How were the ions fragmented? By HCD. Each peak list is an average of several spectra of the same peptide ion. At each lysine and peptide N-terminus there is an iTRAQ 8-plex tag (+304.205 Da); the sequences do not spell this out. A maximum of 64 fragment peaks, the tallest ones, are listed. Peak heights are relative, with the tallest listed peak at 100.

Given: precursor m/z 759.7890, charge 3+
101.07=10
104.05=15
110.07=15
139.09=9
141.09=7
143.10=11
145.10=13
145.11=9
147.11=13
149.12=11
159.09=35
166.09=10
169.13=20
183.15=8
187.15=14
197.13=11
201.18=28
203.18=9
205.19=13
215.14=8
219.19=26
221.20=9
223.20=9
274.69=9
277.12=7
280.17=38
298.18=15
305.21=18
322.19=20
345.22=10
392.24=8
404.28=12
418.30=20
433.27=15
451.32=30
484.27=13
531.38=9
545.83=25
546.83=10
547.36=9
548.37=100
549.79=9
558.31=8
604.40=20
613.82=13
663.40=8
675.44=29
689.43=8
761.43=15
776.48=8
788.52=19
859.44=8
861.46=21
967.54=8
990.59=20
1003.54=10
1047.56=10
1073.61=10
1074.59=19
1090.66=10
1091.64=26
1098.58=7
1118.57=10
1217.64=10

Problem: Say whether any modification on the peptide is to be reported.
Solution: Negative.

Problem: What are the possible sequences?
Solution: SLVALSDTPVTILDPK
Reliability: very high, 99%

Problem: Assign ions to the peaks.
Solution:
274.69: y2++
280.17: int(TPV-H2O)
298.18: int(TPV)
305.21: whole tag
392.24: b1
451.32: y1
548.37: y2
604.40: b3
663.40: y3
675.44: b4
776.48: y4
788.52: b5
990.59: b7
1073.61: b8-H2O
1091.64: b8